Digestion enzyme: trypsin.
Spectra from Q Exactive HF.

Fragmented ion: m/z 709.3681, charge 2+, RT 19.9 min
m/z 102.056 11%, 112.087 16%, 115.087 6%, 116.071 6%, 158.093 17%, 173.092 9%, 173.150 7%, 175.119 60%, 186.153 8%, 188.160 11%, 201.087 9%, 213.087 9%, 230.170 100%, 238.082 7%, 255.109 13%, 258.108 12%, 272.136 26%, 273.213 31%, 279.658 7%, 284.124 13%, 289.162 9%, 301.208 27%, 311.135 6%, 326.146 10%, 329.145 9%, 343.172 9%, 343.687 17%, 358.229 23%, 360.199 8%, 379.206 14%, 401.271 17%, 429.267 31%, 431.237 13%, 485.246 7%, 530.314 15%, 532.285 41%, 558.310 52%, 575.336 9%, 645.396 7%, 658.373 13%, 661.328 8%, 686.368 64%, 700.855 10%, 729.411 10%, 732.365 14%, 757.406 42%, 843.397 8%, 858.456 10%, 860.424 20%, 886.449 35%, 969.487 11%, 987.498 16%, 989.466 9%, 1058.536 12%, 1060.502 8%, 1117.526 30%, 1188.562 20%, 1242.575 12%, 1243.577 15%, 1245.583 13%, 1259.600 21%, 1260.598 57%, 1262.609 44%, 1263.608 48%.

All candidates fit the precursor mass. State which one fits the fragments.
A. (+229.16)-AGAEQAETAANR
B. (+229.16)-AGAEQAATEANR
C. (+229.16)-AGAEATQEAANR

Best fit: A

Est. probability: 99%
Peak labels: 230.170 [whole tag], 686.368 [b5], 175.119 [y1], 558.310 [b4], 757.406 [b6], 532.285 [y5], 886.449 [b7], 429.267 [b3], 273.213 [a1], 1117.526 [y11], 301.208 [b1], 272.136 [y2-17], 358.229 [b2], 860.424 [y8], 401.271 [a3], 158.093 [y1-17], 987.498 [b8], 112.087 [imm(R-17)], 530.314 [a4], 732.365 [y7], 431.237 [y4], 658.373 [a5], 1058.536 [b9], 258.108 [EQ internal], 102.056 [imm(E)], 969.487 [b8-18], 858.456 [a7], 700.855 [precursor-17^2], 729.411 [a6], 989.466 [y9], 343.172 [y3-17], 329.145 [AEQ internal], 173.092 [TA internal], 201.087 [AE internal], 289.162 [y2], 843.397 [y8-17], 360.199 [y3], 661.328 [y6], 1060.502 [y10], 311.135 [AEQ-18 internal]